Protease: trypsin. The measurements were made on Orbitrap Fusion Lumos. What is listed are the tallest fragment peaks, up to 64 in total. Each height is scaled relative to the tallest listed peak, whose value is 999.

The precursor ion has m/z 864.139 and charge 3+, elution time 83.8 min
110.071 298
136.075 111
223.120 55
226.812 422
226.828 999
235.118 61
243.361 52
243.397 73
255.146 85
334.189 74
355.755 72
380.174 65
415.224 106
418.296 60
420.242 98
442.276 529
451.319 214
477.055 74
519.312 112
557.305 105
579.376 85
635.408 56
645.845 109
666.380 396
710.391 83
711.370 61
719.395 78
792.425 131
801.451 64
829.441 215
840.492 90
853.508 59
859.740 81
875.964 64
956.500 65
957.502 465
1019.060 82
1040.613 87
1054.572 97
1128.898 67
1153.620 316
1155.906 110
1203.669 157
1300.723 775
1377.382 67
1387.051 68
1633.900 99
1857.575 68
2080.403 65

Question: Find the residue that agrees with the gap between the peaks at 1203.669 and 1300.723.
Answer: For a gap of 97.054, the match is proline (P), with residue mass 97.053.

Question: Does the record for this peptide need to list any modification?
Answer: Reportable modification: yes; a TMTpro tag on the N-terminus and deamidation on N16.

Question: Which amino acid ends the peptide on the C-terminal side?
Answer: R = arginine.

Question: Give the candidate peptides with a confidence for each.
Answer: {"[TMTpro]-DVFYQPVHPYSIGLLN[Deamidated]AVPR": "99%"}

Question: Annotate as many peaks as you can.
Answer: Imm-H = 110.071 | Imm-Y = 136.075 | internal HP = 235.118 | y2-NH3 = 255.146 | internal PVH = 334.189 | b1 = 420.242 | y4 = 442.276 | b2 = 519.312 | y5 = 557.305 | b8²⁺ = 645.845 | b3 = 666.380 | y13-H2O²⁺ = 710.391 | y13²⁺ = 719.395 | a4 = 801.451 | b4 = 829.441 | y8 = 840.492 | b12²⁺ = 875.964 | b5 = 957.502 | y10 = 1040.613 | b7 = 1153.620 | y11 = 1203.669 | y12 = 1300.723 | y15 = 1633.900

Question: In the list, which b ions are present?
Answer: b1, b2, b3, b4, b5, b7, b8 and b12.